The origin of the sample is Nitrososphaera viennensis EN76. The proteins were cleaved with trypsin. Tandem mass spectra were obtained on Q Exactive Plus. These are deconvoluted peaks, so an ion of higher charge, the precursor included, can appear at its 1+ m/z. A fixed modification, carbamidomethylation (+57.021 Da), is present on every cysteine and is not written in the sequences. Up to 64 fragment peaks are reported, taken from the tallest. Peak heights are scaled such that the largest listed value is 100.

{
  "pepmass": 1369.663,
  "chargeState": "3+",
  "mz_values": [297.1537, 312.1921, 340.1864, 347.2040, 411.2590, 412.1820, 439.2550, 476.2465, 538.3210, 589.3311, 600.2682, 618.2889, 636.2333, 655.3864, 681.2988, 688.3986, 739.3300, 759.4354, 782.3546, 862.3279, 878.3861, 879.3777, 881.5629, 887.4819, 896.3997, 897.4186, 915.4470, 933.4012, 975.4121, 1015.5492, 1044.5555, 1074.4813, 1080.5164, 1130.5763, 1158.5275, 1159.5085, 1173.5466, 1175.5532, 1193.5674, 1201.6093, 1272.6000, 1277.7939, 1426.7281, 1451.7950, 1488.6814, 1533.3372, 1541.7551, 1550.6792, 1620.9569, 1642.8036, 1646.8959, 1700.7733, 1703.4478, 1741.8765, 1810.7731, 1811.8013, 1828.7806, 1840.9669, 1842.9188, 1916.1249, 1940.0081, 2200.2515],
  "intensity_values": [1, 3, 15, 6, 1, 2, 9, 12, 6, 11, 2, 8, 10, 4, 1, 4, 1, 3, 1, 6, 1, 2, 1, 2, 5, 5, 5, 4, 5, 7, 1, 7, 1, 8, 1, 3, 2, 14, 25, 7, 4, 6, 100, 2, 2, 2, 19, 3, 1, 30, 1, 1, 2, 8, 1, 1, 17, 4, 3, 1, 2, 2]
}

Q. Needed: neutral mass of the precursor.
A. The m/z less the proton mass (1.00728), all multiplied by 3, is 4105.967 Da.

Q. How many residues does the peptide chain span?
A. The peptide has 37 residues.

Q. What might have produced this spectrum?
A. FMPGTFTNPSLPDYMEPEIVVVTDPQADQQAVIEATR, 99%

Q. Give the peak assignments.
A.
297.1537	PQA internal
340.1864	PEI internal
347.2040	y3+
412.1820	DPQA internal
439.2550	PEIV internal
476.2465	y4+
538.3210	PEIVV internal
589.3311	y5+
618.2889	PGTFTN internal
636.2333	PDYME internal
688.3986	y6+
759.4354	y7+
782.3546	b7+
878.3861	b8-H2O+
879.3777	b8-NH3+
896.3997	b8+
1015.5492	y9+
1130.5763	y10+
1175.5532	b11-H2O+
1193.5674	b11+
1201.6093	y11+
1272.6000	b12-H2O+
1426.7281	y13+
1541.7551	y14+
1642.8036	y15+
1741.8765	y16+
1810.7731	b16-H2O+
1828.7806	b16+
1940.0081	y18+

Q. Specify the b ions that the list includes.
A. b7, b8, b11 and b16.

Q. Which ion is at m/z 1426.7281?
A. m/z 1426.7281 = y13+; the last 13 residues (PQADQQAVIEATR), charge 1+.

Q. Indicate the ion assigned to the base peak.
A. m/z 1426.7281 is labelled y13+, which refers to the last 13 residues (PQADQQAVIEATR), charge 1+.